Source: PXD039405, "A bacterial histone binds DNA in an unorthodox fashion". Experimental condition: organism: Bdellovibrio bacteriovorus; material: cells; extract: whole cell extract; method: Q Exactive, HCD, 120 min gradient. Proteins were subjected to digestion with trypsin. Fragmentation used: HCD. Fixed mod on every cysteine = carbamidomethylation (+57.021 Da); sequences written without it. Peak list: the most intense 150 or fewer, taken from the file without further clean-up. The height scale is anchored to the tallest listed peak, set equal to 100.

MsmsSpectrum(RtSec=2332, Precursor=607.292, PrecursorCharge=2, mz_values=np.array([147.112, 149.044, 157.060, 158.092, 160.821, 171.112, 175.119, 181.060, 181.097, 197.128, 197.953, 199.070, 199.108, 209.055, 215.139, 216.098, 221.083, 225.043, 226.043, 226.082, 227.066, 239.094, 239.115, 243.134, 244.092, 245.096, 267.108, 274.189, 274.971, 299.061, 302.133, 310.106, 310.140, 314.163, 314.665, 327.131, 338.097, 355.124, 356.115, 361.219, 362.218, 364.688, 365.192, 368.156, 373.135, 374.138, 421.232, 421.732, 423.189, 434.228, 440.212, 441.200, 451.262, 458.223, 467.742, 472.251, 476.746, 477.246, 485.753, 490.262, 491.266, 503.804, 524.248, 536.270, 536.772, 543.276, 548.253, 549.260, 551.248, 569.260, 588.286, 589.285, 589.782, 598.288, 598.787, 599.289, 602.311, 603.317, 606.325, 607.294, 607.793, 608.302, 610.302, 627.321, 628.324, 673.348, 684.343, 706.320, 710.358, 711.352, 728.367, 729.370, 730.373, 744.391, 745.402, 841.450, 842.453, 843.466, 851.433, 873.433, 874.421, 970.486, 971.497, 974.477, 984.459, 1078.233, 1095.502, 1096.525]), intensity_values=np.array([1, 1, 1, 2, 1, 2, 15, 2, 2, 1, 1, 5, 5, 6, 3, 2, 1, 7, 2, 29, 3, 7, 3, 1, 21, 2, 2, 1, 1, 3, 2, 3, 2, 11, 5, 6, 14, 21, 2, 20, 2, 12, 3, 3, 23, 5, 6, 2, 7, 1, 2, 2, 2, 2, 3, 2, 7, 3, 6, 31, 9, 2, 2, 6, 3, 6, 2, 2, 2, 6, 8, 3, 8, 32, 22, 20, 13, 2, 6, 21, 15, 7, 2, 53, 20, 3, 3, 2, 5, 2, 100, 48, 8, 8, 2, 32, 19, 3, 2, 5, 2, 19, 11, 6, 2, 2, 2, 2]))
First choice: ENEITHESVR
Probability correct: 99%
Mods: none; Formula: C49H80N16O20; Calculated monoisotopic mass: 1212.5735 Da; Explained intensity: 76%; From protein: Probable cytosol aminopeptidase (pepA, Q6MH10); Protein positions: 81-90; Protein's organism: Bdellovibrio bacteriovorus; Residues the ladder does not order: E1-N2
Interpreted peaks: y(1)-17 (158.092), y(1) (175.119), internal IT-18 (197.128), internal IT (215.139), a(2) (216.098), b(2)-18 (226.082), b(2)-17 (227.066), internal TH (239.115), internal EI (243.134), b(2) (244.092), b(2)+i (245.096), internal HE (267.108), y(2) (274.189), y(5)^2 (314.163), y(5)^2+i (314.665), b(3)-18 (355.124), y(3) (361.219), y(6)^2 (364.688), y(6)^2+i (365.192), internal THE (368.156), b(3) (373.135), b(3)+i (374.138), y(7)^2 (421.232), y(7)^2+i (421.732), internal NEIT (458.223), y(4)-18 (472.251), y(8)-18^2 (476.746), y(8)-18^2+i (477.246), y(8)^2 (485.753), y(4) (490.262), y(4)+i (491.266), b(5)-18 (569.260), prec-18^2 (598.288), prec-18^2+i (598.787), prec-18^2+2i (599.289), prec^2 (607.294), prec^2+i (607.793), y(5) (627.321), y(5)+i (628.324), b(6)-18 (706.320), y(6)-18 (710.358), y(6) (728.367), y(6)+i (729.370), y(6)+2i (730.373), y(7) (841.450), y(7)+i (842.453), y(8) (970.486), y(8)+i (971.497)